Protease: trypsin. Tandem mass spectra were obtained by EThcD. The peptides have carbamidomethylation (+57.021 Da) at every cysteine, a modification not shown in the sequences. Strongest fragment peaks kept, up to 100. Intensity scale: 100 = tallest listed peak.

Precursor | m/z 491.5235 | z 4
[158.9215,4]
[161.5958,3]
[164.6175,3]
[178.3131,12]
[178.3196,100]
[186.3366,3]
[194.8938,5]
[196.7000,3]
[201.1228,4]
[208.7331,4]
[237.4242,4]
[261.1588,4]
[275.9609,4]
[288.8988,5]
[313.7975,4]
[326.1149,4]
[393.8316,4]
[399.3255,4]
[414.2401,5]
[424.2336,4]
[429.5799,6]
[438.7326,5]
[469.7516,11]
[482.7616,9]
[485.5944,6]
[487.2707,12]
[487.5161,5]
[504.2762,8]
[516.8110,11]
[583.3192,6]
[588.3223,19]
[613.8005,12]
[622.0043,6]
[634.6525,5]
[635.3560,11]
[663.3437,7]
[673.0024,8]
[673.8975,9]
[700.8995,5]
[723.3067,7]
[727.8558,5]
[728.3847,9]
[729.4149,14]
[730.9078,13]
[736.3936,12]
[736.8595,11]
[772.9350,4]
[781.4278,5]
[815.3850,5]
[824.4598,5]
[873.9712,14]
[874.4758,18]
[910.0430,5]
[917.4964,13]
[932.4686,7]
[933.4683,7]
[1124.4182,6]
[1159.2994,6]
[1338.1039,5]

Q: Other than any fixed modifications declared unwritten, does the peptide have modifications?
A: No, nothing to report.

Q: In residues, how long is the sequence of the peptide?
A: The peptide is 19 residues long.

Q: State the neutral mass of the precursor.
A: 1962.065 Da, calculated as (m/z − 1.00728) × 4.

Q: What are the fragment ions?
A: 588.3223 (y17³⁺), 622.0043 (y18³⁺), 663.3437 (z7), 516.8110 (z10²⁺), 730.9078 (z14²⁺), 781.4278 (z15²⁺), 201.1228 (b2), 504.2762 (c5), 932.4686 (c9), 729.4149 (c14²⁺), 772.9350 (c15²⁺), 917.4964 (c18²⁺), 487.2707 (prec-NH3⁴⁺), 933.4683 (c9+i)

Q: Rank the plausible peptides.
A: VTQGTDVVDKIKGVSTTSK, probability 99%

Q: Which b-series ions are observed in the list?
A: b2.